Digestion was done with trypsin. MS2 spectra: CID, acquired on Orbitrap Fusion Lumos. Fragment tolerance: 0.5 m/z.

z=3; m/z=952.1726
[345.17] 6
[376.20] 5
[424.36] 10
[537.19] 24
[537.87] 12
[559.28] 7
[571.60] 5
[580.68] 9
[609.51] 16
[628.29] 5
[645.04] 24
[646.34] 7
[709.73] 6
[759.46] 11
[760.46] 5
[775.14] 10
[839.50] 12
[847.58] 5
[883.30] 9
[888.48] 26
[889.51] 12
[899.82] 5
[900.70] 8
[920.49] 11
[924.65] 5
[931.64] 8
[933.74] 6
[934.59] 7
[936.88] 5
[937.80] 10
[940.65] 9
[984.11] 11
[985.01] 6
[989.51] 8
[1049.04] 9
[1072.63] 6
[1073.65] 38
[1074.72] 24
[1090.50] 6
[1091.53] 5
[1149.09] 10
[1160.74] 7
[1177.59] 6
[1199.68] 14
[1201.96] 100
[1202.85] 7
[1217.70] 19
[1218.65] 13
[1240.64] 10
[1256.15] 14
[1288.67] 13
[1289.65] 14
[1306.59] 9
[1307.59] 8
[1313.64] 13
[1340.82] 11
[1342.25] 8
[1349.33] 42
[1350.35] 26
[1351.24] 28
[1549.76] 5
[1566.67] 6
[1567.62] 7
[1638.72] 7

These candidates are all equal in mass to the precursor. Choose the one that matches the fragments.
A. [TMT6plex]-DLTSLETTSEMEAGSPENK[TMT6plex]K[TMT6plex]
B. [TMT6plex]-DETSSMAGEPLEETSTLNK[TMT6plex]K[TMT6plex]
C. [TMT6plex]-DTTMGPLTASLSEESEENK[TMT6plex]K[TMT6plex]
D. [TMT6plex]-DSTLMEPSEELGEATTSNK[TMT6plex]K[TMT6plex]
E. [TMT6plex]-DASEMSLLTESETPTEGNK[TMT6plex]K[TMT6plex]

[TMT6plex]-DLTSLETTSEMEAGSPENK[TMT6plex]K[TMT6plex], option A. The counts of b and y ions that match are 28 for A, 6 for B, 5 for C, 9 for D and 10 for E.

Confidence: 0.99
Labelled peaks: 345.17 (b1); 376.20 (y1); 424.36 (y3^2); 559.28 (b3); 609.51 (y7^2); 628.29 (b4-H2O); 645.04 (y8^2 or b10-H2O^2); 646.34 (b4); 759.46 (b5); 760.46 (b5 M+1); 775.14 (y10^2 or b12-H2O^2); 839.50 (y11^2); 847.58 (y3); 883.30 (y12^2); 888.48 (b6); 889.51 (b6 M+1); 924.65 (y13-H2O^2); 933.74 (y13^2); 984.11 (y14^2); 989.51 (b7); 1072.63 (b8-H2O); 1073.65 (y5); 1074.72 (y5 M+1); 1090.50 (b8); 1091.53 (b8 M+1); 1160.74 (y6); 1177.59 (b9); 1217.70 (y7); 1218.65 (y7 M+1); 1256.15 (y19^2); 1288.67 (y8 or b10-H2O); 1306.59 (b10); 1307.59 (b10 M+1); 1566.67 (b12); 1567.62 (b12 M+1)